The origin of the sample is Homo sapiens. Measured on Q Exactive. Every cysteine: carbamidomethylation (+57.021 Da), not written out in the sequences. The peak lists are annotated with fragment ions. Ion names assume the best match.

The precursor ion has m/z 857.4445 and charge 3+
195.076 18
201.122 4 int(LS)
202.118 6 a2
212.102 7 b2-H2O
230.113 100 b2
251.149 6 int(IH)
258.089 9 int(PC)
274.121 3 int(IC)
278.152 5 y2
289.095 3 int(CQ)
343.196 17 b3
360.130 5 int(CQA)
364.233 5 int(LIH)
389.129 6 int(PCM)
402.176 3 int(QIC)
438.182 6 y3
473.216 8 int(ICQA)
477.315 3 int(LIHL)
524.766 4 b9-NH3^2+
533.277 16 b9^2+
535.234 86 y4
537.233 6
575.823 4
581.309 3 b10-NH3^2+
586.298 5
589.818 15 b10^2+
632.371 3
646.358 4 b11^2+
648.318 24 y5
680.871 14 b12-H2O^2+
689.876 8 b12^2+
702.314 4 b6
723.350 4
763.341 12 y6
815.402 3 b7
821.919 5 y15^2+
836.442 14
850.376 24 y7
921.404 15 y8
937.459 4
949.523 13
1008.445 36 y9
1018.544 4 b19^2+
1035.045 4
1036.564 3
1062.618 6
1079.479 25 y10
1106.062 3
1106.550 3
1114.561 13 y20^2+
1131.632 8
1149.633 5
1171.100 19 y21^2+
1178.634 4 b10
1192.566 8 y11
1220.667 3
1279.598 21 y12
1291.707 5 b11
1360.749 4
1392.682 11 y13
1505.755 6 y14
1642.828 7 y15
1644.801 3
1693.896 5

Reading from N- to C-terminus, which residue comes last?
Lysine (K)

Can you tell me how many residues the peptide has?
23 amino acid residues.

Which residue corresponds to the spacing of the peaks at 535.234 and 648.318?
The observed gap, 113.084, agrees with the residue mass of leucine or isoleucine (L/I), 113.084.

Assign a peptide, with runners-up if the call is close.
TQICQALIHLLSLASASDLPCMK, probability 99%

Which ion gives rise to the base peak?
It is b2 at m/z 230.113: the first 2 residues (TQ), charge 1+.

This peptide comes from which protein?
HEAT repeat-containing protein 6 (HEATR6, Q6AI08), residues 1070 to 1092.

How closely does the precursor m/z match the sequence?
m/z (calc) = 857.4428; error = +2.0 ppm.

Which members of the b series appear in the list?
b2, b3, b6, b7, b9, b10, b11, b12 and b19.